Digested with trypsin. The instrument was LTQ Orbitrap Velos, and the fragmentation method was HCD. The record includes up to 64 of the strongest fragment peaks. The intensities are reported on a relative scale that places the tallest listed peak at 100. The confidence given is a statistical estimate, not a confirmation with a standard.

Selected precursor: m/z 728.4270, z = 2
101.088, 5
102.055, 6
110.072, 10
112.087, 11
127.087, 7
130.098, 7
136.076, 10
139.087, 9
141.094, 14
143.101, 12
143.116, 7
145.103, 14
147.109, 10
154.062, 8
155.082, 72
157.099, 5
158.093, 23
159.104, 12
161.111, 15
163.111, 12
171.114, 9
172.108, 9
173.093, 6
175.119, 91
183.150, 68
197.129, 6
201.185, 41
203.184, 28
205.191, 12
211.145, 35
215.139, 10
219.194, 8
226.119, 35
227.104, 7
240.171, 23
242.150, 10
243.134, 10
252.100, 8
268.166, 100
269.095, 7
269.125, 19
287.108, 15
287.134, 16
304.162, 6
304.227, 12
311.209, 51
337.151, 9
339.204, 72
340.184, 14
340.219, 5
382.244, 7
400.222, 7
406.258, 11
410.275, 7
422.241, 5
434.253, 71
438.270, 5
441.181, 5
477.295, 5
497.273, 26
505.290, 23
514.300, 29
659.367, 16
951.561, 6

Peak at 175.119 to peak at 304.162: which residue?
Delta = 129.043; match: glutamate (E) (residue mass 129.043).

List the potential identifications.
1) (itraq8)-EAPGLAVPLER, near certain

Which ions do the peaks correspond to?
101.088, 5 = unassigned
102.055, 6 = imm(E)
110.072, 10 = unassigned
112.087, 11 = imm(R-NH3)
127.087, 7 = unassigned
130.098, 7 = unassigned
136.076, 10 = unassigned
139.087, 9 = unassigned
141.094, 14 = unassigned
143.101, 12 = unassigned
143.116, 7 = unassigned
145.103, 14 = unassigned
147.109, 10 = unassigned
154.062, 8 = unassigned
155.082, 72 = unassigned
157.099, 5 = unassigned
158.093, 23 = y1-NH3
159.104, 12 = unassigned
161.111, 15 = unassigned
163.111, 12 = unassigned
171.114, 9 = unassigned
172.108, 9 = unassigned
173.093, 6 = unassigned
175.119, 91 = y1
183.150, 68 = unassigned
197.129, 6 = unassigned
201.185, 41 = unassigned
203.184, 28 = unassigned
205.191, 12 = unassigned
211.145, 35 = unassigned
215.139, 10 = unassigned
219.194, 8 = unassigned
226.119, 35 = int APG
227.104, 7 = unassigned
240.171, 23 = unassigned
242.150, 10 = int GLA
243.134, 10 = unassigned
252.100, 8 = unassigned
268.166, 100 = int PGL
269.095, 7 = unassigned
269.125, 19 = unassigned
287.108, 15 = unassigned
287.134, 16 = y2-NH3
304.162, 6 = y2
304.227, 12 = unassigned
311.209, 51 = unassigned
337.151, 9 = unassigned
339.204, 72 = int APGL
340.184, 14 = int PLE
340.219, 5 = unassigned
382.244, 7 = unassigned
400.222, 7 = y3-NH3
406.258, 11 = a1
410.275, 7 = unassigned
422.241, 5 = unassigned
434.253, 71 = b1
438.270, 5 = int PGLAV
441.181, 5 = unassigned
477.295, 5 = a2
497.273, 26 = y4-NH3
505.290, 23 = b2
514.300, 29 = y4
659.367, 16 = b4
951.561, 6 = y9

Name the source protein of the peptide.
Ubiquitin carboxyl-terminal hydrolase 42 (Usp42, D3ZU96, Rattus norvegicus), residues 1129 to 1139.

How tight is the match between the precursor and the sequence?
The calculated m/z comes out at 728.4273, for an error of -0.4 ppm.